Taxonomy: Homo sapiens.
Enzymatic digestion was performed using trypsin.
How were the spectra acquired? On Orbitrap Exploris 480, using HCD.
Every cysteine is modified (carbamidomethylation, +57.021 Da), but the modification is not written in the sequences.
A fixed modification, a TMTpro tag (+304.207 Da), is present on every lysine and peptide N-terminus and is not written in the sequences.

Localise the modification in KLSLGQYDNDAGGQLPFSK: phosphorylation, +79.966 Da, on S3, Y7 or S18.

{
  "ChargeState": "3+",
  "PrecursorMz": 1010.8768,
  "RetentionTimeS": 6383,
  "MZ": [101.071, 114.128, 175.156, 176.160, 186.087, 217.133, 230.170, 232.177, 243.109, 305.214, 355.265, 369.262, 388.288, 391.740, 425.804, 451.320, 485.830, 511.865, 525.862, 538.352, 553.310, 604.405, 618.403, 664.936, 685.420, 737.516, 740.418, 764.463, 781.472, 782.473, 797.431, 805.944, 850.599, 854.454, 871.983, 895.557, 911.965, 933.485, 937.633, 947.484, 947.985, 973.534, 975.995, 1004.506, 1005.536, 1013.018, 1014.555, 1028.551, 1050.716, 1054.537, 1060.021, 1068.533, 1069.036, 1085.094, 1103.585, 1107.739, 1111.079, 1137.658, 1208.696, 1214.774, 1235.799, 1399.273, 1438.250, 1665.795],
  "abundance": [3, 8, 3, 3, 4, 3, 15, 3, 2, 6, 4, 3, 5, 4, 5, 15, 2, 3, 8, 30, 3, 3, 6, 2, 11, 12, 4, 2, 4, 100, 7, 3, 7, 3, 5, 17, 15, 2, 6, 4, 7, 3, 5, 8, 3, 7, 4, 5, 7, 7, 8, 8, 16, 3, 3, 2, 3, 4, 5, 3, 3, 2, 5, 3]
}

The observation of b4++ at 525.862, b6++ at 618.403 and b4+ at 1050.716 is consistent with Y7 and inconsistent with S3. The fragment evidence, y2+ at 538.352, y4+ at 782.473 and y5+ at 895.557, agrees with Y7 but not with S18. The location is Y7: KLSLGQY[Phospho]DNDAGGQLPFSK.

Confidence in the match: 99%
Fragment ions: [(101.07, "immonium Q"), (186.09, "internal-GQ"), (243.11, "internal-GGQ"), (305.21, "whole tag"), (369.26, "b1++"), (391.74, "y4++"), (425.80, "b2++"), (451.32, "y1+"), (525.86, "b4++"), (538.35, "y2+"), (618.40, "b6++"), (685.42, "y3+"), (737.52, "b1+"), (764.46, "y4-H2O+"), (782.47, "y4+"), (797.43, "b8++"), (850.60, "b2+"), (854.45, "b9++"), (895.56, "y5+"), (911.97, "b10++"), (937.63, "b3+"), (947.48, "b11++"), (947.99, "b11++ isotope"), (976.00, "b12++"), (1004.51, "b13++"), (1050.72, "b4+"), (1060.02, "b14-NH3++"), (1068.53, "b14++"), (1069.04, "b14++ isotope"), (1107.74, "b5+"), (1137.66, "y8+"), (1208.70, "y9+"), (1235.80, "b6+")]